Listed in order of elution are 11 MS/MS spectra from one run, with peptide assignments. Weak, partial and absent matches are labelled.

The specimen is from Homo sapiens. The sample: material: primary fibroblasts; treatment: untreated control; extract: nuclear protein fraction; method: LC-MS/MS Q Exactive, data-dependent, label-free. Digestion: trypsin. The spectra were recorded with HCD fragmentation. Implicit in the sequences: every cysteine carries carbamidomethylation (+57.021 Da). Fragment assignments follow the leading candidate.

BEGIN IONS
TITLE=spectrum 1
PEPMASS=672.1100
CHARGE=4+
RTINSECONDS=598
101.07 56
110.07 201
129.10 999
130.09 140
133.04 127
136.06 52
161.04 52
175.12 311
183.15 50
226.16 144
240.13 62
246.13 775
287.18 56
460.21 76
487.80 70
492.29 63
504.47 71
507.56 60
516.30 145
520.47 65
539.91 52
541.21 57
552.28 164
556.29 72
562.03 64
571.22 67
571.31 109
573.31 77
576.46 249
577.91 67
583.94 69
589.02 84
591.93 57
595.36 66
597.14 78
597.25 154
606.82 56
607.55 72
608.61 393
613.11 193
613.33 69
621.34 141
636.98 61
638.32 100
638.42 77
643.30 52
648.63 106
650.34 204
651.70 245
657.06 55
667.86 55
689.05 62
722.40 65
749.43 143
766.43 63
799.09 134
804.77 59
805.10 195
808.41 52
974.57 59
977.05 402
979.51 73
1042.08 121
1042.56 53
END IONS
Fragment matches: y1 +R at 175.12, y4 +GFI at 492.29, y5 +E at 621.34, y6 +K at 749.43, y8 +PK at 974.57, y8²⁺ at 487.80, y16²⁺ at 977.05, y16³⁺ at 651.70, y19³⁺ +SKE at 766.43, y20³⁺ +D at 804.77, a1 at 133.04, a2 at 246.13, precursor-NH3⁴⁺ at 667.86, int(DSKE) at 460.21
Sequence: CIDSKEPIERPEEKPKKEGFIR
P(correct): 90%
Mass error: +5.7 ppm
Cleavages seen: 8 of 21

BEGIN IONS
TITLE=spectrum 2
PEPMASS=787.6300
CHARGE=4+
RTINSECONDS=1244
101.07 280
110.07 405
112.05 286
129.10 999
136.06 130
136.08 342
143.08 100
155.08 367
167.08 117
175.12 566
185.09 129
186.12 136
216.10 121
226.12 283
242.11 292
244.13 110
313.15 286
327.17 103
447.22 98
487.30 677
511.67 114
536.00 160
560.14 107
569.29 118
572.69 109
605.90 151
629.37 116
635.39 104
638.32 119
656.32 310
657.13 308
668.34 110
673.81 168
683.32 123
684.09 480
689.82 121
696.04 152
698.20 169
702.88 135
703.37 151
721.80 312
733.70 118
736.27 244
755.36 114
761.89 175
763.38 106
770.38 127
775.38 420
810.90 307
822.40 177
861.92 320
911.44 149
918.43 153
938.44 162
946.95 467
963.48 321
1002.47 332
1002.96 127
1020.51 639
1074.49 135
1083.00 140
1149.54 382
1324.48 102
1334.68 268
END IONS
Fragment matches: y1 +R at 175.12, y4 +PSK at 487.30, y6 +SE at 703.37, y8 +PY at 963.48, y9 +G at 1020.51, y10 +E at 1149.54, y12 +GK at 1334.68, y14²⁺ +SQ at 775.38, y15²⁺ +A at 810.90, y17²⁺ +NT at 918.43, y18²⁺ +G at 946.95, y21²⁺ +GSQ at 1083.00, b2 +SP at 185.09, b3 +G at 242.11, b4 +A at 313.15, b7 +LET at 656.32, b10 +PSA at 911.44, y18-NH3²⁺ at 938.44, y19-NH3²⁺ at 1002.47, y21-NH3²⁺ at 1074.49, b2-H2O at 167.08, b7-H2O at 638.32, b9-H2O at 822.40, int(AA) at 143.08, int(PG) at 155.08, int(GK) at 186.12, int(SQ) at 216.10, int(PGA) at 226.12, int(PSAA) at 327.17, int(PGALET) at 569.29, Q immonium at 101.07, Y immonium at 136.08
Sequence: SPGALETPSAAGSQGNTASQGKEGPYSEPSKR at M+1
P(correct): 90%
Cleavages seen: 17 of 31

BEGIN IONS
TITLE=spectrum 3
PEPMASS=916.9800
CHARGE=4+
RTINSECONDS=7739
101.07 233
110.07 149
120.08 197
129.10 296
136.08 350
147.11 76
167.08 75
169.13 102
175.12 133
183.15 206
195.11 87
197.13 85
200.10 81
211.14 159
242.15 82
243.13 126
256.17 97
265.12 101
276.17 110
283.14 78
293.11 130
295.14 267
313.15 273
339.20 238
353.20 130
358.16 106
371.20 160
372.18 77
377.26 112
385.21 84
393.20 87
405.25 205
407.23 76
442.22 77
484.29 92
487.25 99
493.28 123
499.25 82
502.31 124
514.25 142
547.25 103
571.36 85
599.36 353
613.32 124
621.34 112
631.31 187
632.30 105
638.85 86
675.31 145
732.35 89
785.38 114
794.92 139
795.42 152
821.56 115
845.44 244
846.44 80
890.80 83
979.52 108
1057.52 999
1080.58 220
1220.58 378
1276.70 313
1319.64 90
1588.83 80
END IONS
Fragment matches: y1 +K at 147.11, y3 +HS at 371.20, y4 +I at 484.29, y5 +H at 621.34, y9 at 979.52, y10 +T at 1080.58, y12 +PV at 1276.70, y12²⁺ at 638.85, y15 +PSQ at 1588.83, y15²⁺ at 794.92, b2 +YE at 293.11, b5 +PIQ at 631.31, y1-H2O at 129.10, b7-H2O at 785.38, a2 at 265.12, int(PSQ-H2O) at 295.14, int(PSQ) at 313.15, int(PIQ) at 339.20, int(PVTS) at 385.21, int(PSQYA) at 547.25, int(PPPPPL) at 599.36, int(PSQYAQ) at 675.31, Q immonium at 101.07, H immonium at 110.07, Y immonium at 136.08, y15²⁺+i at 795.42
Sequence: YEPIQATPPPPPLPSQYAQPSQPVTSASLHIHSK at M+1
P(correct): 90%
Cleavages seen: 10 of 33

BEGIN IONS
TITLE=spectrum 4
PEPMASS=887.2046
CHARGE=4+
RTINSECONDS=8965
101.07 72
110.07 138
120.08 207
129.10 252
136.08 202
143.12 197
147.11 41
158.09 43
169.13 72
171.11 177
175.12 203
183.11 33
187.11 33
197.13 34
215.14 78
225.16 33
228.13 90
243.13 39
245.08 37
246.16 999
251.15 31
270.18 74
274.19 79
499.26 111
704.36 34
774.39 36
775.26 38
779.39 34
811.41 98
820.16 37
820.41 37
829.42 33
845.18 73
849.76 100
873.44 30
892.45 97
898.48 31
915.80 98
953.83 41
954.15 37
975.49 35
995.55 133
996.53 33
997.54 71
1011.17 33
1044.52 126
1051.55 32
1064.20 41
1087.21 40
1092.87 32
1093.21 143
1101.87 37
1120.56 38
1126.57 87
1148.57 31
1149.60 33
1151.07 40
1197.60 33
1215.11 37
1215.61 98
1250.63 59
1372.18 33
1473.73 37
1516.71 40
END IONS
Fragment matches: y1 +R at 175.12, y2 +A at 246.16, y6 at 704.36, y8²⁺ +HR at 499.26, y9 +E at 1126.57, y12²⁺ +RHQ at 774.39, y24³⁺ at 915.80, y29³⁺ at 1092.87, b2 +GL at 171.11, b3 +V at 270.18, y1-NH3 at 158.09, b12-NH3 at 1197.60, a2 at 143.12, int(VS) at 187.11, int(EL-CO) at 215.14, int(EL) at 243.13, int(DE) at 245.08, Q immonium at 101.07, H immonium at 110.07
Sequence: GLVSSDELAKDVTGAEALLERHQEHRTEIDAR
P(correct): 90%
Mass error: +0.6 ppm
Cleavages seen: 9 of 31

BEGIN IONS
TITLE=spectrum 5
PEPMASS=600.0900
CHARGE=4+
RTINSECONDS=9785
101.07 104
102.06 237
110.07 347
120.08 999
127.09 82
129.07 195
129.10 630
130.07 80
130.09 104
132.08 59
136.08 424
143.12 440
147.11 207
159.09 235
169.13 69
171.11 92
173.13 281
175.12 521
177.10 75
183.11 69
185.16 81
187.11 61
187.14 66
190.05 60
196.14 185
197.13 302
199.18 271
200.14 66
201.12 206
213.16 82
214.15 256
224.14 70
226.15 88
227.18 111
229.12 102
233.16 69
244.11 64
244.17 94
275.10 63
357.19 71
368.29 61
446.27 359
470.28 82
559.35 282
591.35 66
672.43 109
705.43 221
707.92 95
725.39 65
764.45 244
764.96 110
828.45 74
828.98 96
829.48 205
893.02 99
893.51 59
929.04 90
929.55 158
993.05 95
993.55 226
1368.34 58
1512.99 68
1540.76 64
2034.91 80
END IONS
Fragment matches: y1 +R at 175.12, y4 +ATV at 446.27, y5 +I at 559.35, y6 +L at 672.43, y12²⁺ at 707.92, y14²⁺ +EI at 828.98, y15²⁺ +Q[+0.9840] at 893.51, y16²⁺ +A at 929.04, y17²⁺ +E at 993.55, b2-H2O at 224.14, a1 at 101.07, a2 at 214.15, E immonium at 102.06
Sequence: QIAVEAQ[+0.9840]EILRTDKELIATVR
P(correct): 85%
Mass error: +1.4 ppm
Cleavages seen: 9 of 20

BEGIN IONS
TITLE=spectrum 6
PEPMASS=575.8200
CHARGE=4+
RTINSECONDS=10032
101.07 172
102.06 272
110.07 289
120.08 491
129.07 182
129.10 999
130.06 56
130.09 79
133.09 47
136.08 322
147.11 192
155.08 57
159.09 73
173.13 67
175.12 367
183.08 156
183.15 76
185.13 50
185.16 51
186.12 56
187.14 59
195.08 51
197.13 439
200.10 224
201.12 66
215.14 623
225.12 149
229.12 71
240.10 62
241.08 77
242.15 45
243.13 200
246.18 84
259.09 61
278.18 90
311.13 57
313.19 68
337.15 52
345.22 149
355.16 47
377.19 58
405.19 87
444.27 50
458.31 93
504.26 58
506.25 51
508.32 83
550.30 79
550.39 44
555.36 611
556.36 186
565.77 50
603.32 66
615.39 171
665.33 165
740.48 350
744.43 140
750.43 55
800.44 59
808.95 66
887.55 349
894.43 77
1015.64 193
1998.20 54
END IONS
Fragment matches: y1 +R at 175.12, y3 +GI at 345.22, y4 +L at 458.31, y5 +P at 555.36, y5²⁺ at 278.18, y7 +GK at 740.48, y8 +F at 887.55, y8²⁺ at 444.27, y9 +K at 1015.64, y9²⁺ at 508.32, y11²⁺ +TI at 615.39, y13²⁺ +EE at 744.43, y14²⁺ +E at 808.95, b2 +EL at 243.13, y10-NH3²⁺ at 556.36, y14-NH3²⁺ at 800.44, b2-H2O at 225.12, a1 at 102.06, a2 at 215.14, int(LA) at 185.13, int(GK) at 186.12, int(AQ) at 200.10, int(EE-H2O) at 241.08, int(QI) at 242.15, int(EE) at 259.09, int(LAQ) at 313.19, Q immonium at 101.07, F immonium at 120.08
Sequence: ELAQQIEEETIKFGKPLGIR at M+1
P(correct): 35%
Lower-ranked matches: ELAQ[+0.9840]QIEEETIKFGKPLGIR 25%; ELAQQ[+0.9840]IEEETIKFGKPLGIR 25%

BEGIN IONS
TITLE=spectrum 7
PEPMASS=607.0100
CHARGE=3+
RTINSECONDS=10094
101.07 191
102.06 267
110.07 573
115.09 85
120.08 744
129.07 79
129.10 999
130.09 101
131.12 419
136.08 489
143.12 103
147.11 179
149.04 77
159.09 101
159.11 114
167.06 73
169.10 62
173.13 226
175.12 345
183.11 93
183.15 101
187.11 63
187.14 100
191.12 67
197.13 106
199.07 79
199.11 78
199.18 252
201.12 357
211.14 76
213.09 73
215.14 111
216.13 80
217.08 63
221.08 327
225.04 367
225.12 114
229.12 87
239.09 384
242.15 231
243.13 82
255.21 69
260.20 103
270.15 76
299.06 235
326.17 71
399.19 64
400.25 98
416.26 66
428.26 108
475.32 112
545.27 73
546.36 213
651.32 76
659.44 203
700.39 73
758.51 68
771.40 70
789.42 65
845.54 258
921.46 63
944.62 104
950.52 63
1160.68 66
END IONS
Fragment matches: y1 +K at 147.11, y2 +L at 260.20, y4 +SK at 475.32, y5 +A at 546.36, y6 +L at 659.44, y7 +V at 758.51, y8 +S at 845.54, y9 +V at 944.62, y11 +SE at 1160.68, b2 +LQ at 242.15, y1-H2O at 129.10, y1-NH3 at 130.09, b2-NH3 at 225.12, b4-NH3 at 399.19, b15-NH3²⁺ at 771.40, Q immonium at 101.07, E immonium at 102.06
Sequence: LQSSLESEVSVLASKLK at M+1
P(correct): 80%
Lower-ranked matches: LQ[+0.9840]SSLESEVSVLASKLK 10%
The extra dalton could be deamidation or an isotope peak.

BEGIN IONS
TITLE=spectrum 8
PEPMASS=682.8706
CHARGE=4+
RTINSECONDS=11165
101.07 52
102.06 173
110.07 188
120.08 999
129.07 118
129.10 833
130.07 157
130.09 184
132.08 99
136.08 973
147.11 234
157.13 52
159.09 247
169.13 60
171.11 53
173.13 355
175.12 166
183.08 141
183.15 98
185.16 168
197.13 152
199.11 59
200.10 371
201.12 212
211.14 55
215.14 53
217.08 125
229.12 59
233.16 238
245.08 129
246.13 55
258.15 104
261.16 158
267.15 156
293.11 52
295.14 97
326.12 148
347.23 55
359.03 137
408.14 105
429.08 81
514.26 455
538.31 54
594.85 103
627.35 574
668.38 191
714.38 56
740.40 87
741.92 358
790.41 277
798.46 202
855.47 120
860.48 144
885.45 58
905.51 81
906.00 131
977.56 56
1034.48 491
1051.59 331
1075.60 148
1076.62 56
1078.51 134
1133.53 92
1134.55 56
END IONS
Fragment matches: y1 +K at 147.11, y7 at 860.48, y9 +SK at 1075.60, y9²⁺ at 538.31, y10²⁺ +L at 594.85, y11²⁺ +F at 668.38, y12²⁺ +F at 741.92, y13²⁺ +L at 798.46, y15²⁺ +DV at 905.51, b4 at 514.26, b5 +I at 627.35, b6 +Y at 790.41, b8 +ED at 1034.48, y1-H2O at 129.10, y1-NH3 at 130.09, y2-NH3 at 201.12, y6-H2O at 714.38, int(QA) at 200.10, int(ED-CO) at 217.08, int(LF-CO) at 233.16, int(ED) at 245.08, int(LF) at 261.16, int(FF-CO) at 267.15, int(YE) at 293.11, int(FF) at 295.14, int(YED) at 408.14, Q immonium at 101.07, E immonium at 102.06, F immonium at 120.08, Y immonium at 136.08
Sequence: DRLEIYEDVLFFLSKKEKEQAK
P(correct): 99%
Mass error: +1.8 ppm
Cleavages seen: 12 of 21

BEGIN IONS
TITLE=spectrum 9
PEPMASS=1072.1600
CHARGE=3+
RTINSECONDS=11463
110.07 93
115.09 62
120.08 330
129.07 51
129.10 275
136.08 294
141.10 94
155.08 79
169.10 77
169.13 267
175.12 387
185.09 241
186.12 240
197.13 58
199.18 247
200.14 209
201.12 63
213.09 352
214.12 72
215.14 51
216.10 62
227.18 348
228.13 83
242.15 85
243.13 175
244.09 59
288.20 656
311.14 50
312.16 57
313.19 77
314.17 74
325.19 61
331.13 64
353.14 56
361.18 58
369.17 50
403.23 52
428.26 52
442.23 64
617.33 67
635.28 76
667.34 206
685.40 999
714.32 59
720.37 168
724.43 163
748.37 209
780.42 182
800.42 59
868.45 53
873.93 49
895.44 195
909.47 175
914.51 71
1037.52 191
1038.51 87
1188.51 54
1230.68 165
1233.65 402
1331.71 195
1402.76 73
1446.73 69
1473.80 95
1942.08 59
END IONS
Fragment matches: y1 +R at 175.12, y2 +L at 288.20, y3 +D at 403.23, y5 +TY at 667.34, y6 +L at 780.42, y7 +E at 909.47, y8 +Q at 1037.52, y10 +PV at 1233.65, y10²⁺ at 617.33, b5 at 635.28, b6 +I at 748.37, b7 +F at 895.44, a6 at 720.37, int(PVQ) at 325.19, F immonium at 120.08, Y immonium at 136.08
Sequence: RSYNNIFTTSN[+0.9840]EEPDPDPVQELTYDLR
P(correct): 45%
Lower-ranked matches: RSYNNIFTTSNEEPDPDPVQELTYDLR at M+1 40%
The extra dalton could be deamidation or an isotope peak.

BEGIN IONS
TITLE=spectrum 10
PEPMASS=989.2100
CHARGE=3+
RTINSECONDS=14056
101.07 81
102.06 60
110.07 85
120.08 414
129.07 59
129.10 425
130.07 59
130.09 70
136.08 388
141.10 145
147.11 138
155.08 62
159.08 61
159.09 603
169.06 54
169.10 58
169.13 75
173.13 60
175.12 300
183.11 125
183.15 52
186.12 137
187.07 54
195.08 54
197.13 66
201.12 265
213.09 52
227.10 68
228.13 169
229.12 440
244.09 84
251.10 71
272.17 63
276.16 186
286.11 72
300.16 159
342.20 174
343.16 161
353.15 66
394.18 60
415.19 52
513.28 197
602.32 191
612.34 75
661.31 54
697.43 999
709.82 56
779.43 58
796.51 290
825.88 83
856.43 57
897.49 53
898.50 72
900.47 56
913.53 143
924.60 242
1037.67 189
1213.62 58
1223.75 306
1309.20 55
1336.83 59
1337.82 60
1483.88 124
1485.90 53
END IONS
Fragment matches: y1 +R at 175.12, y6 at 697.43, y7 +V at 796.51, y8 +K at 924.60, y9 +I at 1037.67, y11 +GE at 1223.75, y12 +L at 1336.83, y13 +F at 1483.88, y16²⁺ +QDV at 913.53, b2 +ID at 229.12, b3 +L at 342.20, a2 at 201.12, int(GE-CO) at 159.08, int(GE-H2O) at 169.06, int(VP-CO) at 169.13, int(GE) at 187.07, int(VP) at 197.13, int(NL) at 228.13, int(QD) at 244.09, int(LGE) at 300.16, int(VQD) at 343.16, Q immonium at 101.07, E immonium at 102.06, F immonium at 120.08, W immonium at 159.09
Sequence: IDLWNN[+0.9840]GNLVQDVFLGEIKVPVNVLR
P(correct): 60%
Lower-ranked matches: IDLWNNGN[+0.9840]LVQDVFLGEIKVPVNVLR 15%; IDLWN[+0.9840]NGNLVQDVFLGEIKVPVNVLR 15%
Positional isomers that this scan does not fully resolve.

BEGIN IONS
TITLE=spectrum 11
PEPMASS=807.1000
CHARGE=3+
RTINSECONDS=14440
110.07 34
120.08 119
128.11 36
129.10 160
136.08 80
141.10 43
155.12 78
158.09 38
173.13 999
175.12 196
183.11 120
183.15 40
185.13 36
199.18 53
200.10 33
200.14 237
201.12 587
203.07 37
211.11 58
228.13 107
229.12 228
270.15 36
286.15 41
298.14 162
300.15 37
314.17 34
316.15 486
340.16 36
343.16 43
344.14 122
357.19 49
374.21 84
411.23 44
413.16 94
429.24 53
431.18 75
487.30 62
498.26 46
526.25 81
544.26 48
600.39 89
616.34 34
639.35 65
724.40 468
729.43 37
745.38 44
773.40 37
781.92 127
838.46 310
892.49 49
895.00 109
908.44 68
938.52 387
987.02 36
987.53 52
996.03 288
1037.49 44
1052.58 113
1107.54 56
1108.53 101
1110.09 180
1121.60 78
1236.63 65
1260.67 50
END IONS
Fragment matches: y1 +R at 175.12, y3 +AQ at 374.21, y4 +I at 487.30, y5 +L at 600.39, y6 +E at 729.43, y7 +Y at 892.49, y9 +TQ at 1121.60, y10²⁺ +R at 639.35, y12²⁺ +AV at 724.40, y13²⁺ +D at 781.92, y14²⁺ +I at 838.46, y15²⁺ +I at 895.00, y16²⁺ +S at 938.52, y17²⁺ +D at 996.03, y18²⁺ +L at 1052.58, y19²⁺ +D at 1110.09, b2 +SL at 201.12, b3 +D at 316.15, b4 +L at 429.24, b5 +D at 544.26, y1-NH3 at 158.09, y2-NH3 at 286.15, y3-NH3 at 357.19, y10-NH3 at 1260.67, y13-NH3²⁺ at 773.40, y17-H2O²⁺ at 987.02, y17-NH3²⁺ at 987.53, b2-H2O at 183.11, b3-H2O at 298.14, b4-H2O at 411.23, b5-H2O at 526.25, a2 at 173.13, int(IA) at 185.13, int(AQ) at 200.10, int(DS) at 203.07, int(LD) at 229.12, int(IDA) at 300.15, int(DLD) at 344.14, int(DLDS) at 431.18, Y immonium at 136.08
Sequence: SLDLDSIIDAVRTQYELIAQR
P(correct): 99%
Mass error: +1.1 ppm
Cleavages seen: 16 of 20